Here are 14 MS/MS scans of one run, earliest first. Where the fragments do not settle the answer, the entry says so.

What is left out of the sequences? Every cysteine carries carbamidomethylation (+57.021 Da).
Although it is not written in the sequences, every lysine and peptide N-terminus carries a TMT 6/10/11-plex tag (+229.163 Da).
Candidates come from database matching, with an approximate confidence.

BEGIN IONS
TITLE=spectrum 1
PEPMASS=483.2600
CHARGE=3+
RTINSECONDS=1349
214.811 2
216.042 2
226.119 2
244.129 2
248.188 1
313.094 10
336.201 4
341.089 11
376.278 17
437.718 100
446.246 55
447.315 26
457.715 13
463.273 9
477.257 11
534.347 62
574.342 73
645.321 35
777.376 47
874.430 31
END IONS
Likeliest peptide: not identified

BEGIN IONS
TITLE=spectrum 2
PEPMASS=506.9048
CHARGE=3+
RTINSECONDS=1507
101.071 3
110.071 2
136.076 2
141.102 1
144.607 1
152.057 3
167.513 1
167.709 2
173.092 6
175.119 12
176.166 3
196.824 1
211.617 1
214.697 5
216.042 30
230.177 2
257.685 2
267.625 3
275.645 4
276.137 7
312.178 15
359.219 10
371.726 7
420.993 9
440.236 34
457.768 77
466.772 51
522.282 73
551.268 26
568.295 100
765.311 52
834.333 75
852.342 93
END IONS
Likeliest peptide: EYY[+79.9663]SVQQHR (95%)
PTMs: phosphorylation on Y3; Molecular formula: C61[13C]4H97N17[15N]O22P; Precursor error: +3.9 ppm; Intensity explained: 75%; Bonds covered: 8 of 8; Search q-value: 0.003
Peak identities: imm. Q (101.071), imm. H (110.071), imm. Y (136.076), y(1) (175.119), imm. Y(ph) (216.042), y(4)-NH3(2+) (276.137), y(2) (312.178), b(1) (359.219), y(3) (440.236), b(2) (522.282), y(4)-NH3 (551.268), y(4) (568.295), b(3) (765.311), b(4)-H2O (834.333), b(4) (852.342)

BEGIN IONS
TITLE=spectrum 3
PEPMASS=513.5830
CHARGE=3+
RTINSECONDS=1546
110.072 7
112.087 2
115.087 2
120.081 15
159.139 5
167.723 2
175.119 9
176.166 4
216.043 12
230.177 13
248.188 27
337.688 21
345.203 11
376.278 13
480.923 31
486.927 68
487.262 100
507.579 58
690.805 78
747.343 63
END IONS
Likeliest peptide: unknown

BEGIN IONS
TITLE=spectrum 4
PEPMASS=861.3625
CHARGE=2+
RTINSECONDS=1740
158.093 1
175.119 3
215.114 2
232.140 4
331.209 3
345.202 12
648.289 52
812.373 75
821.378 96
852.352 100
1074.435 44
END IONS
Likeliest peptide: DGMDNQGGY[+79.9663]GSVGR (90%)
PTMs: phosphorylation on Y9; Molecular formula: C63[13C]4H106N20[15N]O28PS; Precursor error: +1.5 ppm; Intensity explained: 73%; Bonds covered: 4 of 13; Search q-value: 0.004
Peak identities: y(1)-NH3 (158.093), y(1) (175.119), y(2)-NH3 (215.114), y(2) (232.140), y(3) (331.209), b(4) (648.289), prec-H3PO4(2+) (812.373), prec-H2O(2+) (852.352), y(10) (1074.435)

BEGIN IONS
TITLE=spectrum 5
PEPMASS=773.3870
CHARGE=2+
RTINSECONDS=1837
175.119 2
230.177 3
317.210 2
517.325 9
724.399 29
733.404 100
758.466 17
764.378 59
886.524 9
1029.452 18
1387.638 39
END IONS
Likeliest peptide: STVLQQQY[+79.9663]NR (90%)
PTMs: phosphorylation on Y8; Molecular formula: C60[13C]4H106N18[15N]O23P; Precursor error: +2.8 ppm; Intensity explained: 51%; Bonds covered: 5 of 9; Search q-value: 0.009
Peak identities: y(1) (175.119), b(1) (317.210), b(3) (517.325), prec-H3PO4(2+) (724.399), b(5) (758.466), prec-H2O(2+) (764.378), b(6) (886.524), y(7) (1029.452)

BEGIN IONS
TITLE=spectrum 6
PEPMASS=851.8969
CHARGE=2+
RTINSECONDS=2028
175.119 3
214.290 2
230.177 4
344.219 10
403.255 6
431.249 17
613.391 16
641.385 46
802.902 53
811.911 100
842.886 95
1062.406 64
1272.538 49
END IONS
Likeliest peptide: NSPLPNCTY[+79.9663]ATR (90%)
PTMs: phosphorylation on Y9; Molecular formula: C66[13C]4H113N19[15N]O25PS; Precursor error: +2.6 ppm; Intensity explained: 77%; Bonds covered: 4 of 11
Peak identities: y(1) (175.119), b(1) (344.219), a(2) (403.255), b(2) (431.249), a(4) (613.391), b(4) (641.385), prec-H3PO4(2+) (802.902), prec-H2O(2+) (842.886), y(8) (1062.406), y(10) (1272.538)

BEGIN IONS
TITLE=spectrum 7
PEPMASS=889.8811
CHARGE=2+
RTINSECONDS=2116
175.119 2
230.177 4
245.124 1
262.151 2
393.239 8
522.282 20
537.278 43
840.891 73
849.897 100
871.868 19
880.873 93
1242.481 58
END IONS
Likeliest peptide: YESSSY[+79.9663]TDQFSR (65%); else YES[+79.9663]SSYTDQFSR (5%); else YESS[+79.9663]SYTDQFSR (5%); else YESSS[+79.9663]YTDQFSR (5%)
Peak identities (first sequence): y(1) (175.119), y(2)-NH3 (245.124), y(2) (262.151), b(1) (393.239), b(2) (522.282), y(4) (537.278), prec-H3PO4(2+) (840.891), prec-H2O(2+) (880.873), b(8) (1242.481)

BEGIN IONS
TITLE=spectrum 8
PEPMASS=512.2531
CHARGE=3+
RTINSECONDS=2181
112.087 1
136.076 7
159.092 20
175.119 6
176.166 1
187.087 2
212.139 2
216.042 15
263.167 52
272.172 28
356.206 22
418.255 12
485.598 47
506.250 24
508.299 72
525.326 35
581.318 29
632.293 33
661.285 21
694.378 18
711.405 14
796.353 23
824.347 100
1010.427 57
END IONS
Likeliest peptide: STY[+79.9663]YWPRPR (50%); else STYY[+79.9663]WPRPR (45%)
Peak identities (first sequence): imm. R-NH3 (112.087), imm. Y (136.076), imm. W (159.092), y(1) (175.119), imm. Y(ph) (216.042), y(4)(2+) (263.167), y(2) (272.172), y(5)(2+) (356.206), prec-H2O(3+) (506.250), y(4)-NH3 (508.299), y(4) (525.326), b(7)(2+) (632.293), b(3) (661.285), y(5)-NH3 (694.378), y(5) (711.405), a(4) (796.353), b(4) (824.347), b(5) (1010.427)

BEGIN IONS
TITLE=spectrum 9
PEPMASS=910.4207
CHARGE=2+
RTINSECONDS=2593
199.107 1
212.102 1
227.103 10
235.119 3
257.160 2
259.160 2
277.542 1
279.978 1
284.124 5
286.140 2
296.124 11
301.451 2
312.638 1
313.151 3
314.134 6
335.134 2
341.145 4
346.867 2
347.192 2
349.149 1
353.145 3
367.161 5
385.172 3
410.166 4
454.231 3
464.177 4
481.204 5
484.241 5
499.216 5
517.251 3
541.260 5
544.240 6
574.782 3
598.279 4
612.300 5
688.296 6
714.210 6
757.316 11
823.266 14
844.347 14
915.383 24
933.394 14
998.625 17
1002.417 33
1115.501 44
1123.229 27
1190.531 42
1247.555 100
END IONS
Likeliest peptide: Y[+79.9663]ASGSSASLGGPESAVA (90%)
PTMs: phosphorylation on Y1; Molecular formula: C71[13C]4H120N18[15N]O31P; Precursor error: +1.6 ppm; Intensity explained: 73%; Bonds covered: 6 of 16; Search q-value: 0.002
Peak identities: internal PE-CO (199.107), internal GGP (212.102), internal PE (227.103), internal GPE (284.124), internal PES-H2O (296.124), internal PES (314.134), internal GGPE (341.145), y(4) (347.192), internal PESA (385.172), internal PESAV (484.241), b(2) (544.240), y(7)-H2O (612.300), b(4) (688.296), b(5)-H2O (757.316), b(6)-H2O (844.347), b(7)-H2O (915.383), b(7) (933.394), b(8)-H2O (1002.417), b(9)-H2O (1115.501), b(10) (1190.531), b(11) (1247.555)

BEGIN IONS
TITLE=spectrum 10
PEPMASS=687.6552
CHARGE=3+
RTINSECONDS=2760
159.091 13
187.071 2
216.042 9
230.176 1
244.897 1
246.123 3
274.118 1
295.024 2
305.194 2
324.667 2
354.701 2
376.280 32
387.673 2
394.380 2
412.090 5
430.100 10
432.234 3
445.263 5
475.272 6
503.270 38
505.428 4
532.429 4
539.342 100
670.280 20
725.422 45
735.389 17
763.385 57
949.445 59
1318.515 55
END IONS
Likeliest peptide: DSAPYGEY[+79.9663]GSWYK (98%)
PTMs: phosphorylation on Y8; Molecular formula: C87[13C]8H132N17[15N]2O30P; Precursor error: +5.0 ppm; Intensity explained: 91%; Bonds covered: 7 of 12
Peak identities: imm. W (159.091), internal GE (187.071), imm. Y(ph) (216.042), internal SW-CO (246.123), internal SW (274.118), y(3)-NH3(2+) (354.701), y(1) (376.280), internal GEY[+79.9663]-H2O (412.090), internal GEY[+79.9663] (430.100), b(2) (432.234), a(3) (475.272), b(3) (503.270), y(2) (539.342), y(3) (725.422), a(5) (735.389), b(5) (763.385), b(7) (949.445), b(10)-H2O (1318.515)

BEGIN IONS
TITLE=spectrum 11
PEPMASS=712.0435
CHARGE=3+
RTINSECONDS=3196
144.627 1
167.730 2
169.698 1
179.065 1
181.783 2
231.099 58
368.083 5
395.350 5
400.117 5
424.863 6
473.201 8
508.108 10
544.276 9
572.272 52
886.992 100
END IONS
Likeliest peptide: Y[+79.9663]VPPPPKLNIDMPD (75%)
Peak identities: y(2) (231.099), b(1) (473.201), a(2) (544.276), b(2) (572.272), b(11)(2+) (886.992)

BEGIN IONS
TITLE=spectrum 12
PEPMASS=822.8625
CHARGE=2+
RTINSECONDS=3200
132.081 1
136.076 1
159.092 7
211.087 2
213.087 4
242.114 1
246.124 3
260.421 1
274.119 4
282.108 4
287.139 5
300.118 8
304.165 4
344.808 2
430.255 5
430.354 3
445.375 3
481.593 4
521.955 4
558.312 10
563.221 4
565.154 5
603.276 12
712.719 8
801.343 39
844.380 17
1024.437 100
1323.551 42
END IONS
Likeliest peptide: AEQY[+79.9663]PGSPDSWV (90%)
PTMs: phosphorylation on Y4; Molecular formula: C68[13C]4H103N15[15N]O26P; Precursor error: +2.0 ppm; Intensity explained: 86%; Bonds covered: 5 of 11; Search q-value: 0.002
Peak identities: imm. Y (136.076), imm. W (159.092), internal PD (213.087), internal PGS (242.114), internal SW-CO (246.124), internal SW (274.119), internal SPD-H2O (282.108), internal SPD (300.118), y(2) (304.165), b(2) (430.255), b(3) (558.312), y(5) (603.276), b(4) (801.343), y(8) (844.380), b(7)-H2O (1024.437), b(10)-H2O (1323.551)

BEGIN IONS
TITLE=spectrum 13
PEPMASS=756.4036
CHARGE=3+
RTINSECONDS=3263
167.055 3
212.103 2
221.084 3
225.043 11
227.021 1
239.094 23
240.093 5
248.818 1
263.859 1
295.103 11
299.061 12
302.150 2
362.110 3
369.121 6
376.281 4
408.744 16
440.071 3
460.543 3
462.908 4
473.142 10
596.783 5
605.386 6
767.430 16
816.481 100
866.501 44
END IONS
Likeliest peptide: ATFFAVTY[+79.9663]QIPNTQK (85%)
PTMs: phosphorylation on Y8; Molecular formula: C97[13C]8H162N21[15N]2O30P; Precursor error: +3.7 ppm; Intensity explained: 67%; Bonds covered: 5 of 14
Peak identities: internal PN (212.103), y(1) (376.281), y(5)(2+) (408.744), internal TY[+79.9663]Q (473.142), y(3) (605.386), b(5) (767.430), y(5) (816.481), b(6) (866.501)

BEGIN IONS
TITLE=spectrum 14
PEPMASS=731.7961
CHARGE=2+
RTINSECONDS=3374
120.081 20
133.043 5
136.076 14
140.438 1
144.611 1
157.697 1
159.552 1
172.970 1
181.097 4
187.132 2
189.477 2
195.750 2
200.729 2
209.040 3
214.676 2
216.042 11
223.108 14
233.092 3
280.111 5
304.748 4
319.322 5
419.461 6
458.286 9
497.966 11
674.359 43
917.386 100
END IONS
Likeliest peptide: LDSEY[+79.9663]YCFG (90%)
PTMs: phosphorylation on Y5; Molecular formula: C60[13C]4H89N11[15N]O23PS; Precursor error: +3.4 ppm; Intensity explained: 80%; Bonds covered: 4 of 8; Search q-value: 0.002
Peak identities: imm. F (120.081), imm. C(cam) (133.043), imm. Y (136.076), imm. Y(ph) (216.042), y(2) (223.108), b(2) (458.286), b(4) (674.359), b(5) (917.386)

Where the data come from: Species of origin: Homo sapiens. The sample: material: KRAS G12C lung cancer cell lines; genotype: KRAS G12C; extract: phosphotyrosine peptide enrichment (anti-pY-1000 and IMAC). The protease used was trypsin. Spectra were acquired on Q Exactive.